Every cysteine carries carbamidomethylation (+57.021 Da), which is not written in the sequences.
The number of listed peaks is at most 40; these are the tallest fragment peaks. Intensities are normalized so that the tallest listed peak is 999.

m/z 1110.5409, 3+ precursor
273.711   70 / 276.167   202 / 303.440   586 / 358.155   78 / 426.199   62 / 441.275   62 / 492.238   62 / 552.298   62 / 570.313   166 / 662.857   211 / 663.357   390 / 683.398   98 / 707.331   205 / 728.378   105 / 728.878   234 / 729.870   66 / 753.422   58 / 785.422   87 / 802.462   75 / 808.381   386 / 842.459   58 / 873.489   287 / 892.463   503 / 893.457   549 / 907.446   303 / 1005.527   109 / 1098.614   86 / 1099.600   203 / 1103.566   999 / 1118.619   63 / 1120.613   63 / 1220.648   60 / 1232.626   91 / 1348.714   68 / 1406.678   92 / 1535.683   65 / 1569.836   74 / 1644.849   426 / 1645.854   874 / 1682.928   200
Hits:
1. LLLEDVPEEQLQQQMESSEPVVTSQTDTR: fairly high, 90%
Monoisotopic mass: 3328.5980 Da
Share of listed intensity explained: 39%
Cleavages seen: 9 of 28
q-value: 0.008
Residues the ladder does not order: L1-V6, P7-E16, P20-V21, S24-Q25, T26-D27, T28-R29
Explained peaks: 276.167 [y2] | 492.238 [y4] | 683.398 [b6] | 707.331 [y6] | 808.381 [y7] | 907.446 [y8] | 1103.566 [y10] | 1232.626 [y11] | 1406.678 [y13] | 1645.854 [b14-H2O]

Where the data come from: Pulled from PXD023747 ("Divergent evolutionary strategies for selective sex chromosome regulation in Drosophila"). The biological source of the sample is Drosophila virilis. FLAG pull-down; on-bead trypsin digestion, reduction, alkylation, desalting; Ultimate 3000 nanoLC, 15 cm ReproSil C18-AQ column, 50-min acetonitrile gradient; Q Exactive HF, data-dependent top-10 acquisition, label-free. Recorded for this sample: treatment: FLAG pull-down of MSL2vir-FLAG; extract: anti-FLAG affinity purification, on-bead tryptic digest. The proteins had been digested by trypsin. How were the spectra acquired? On Q Exactive HF, using HCD.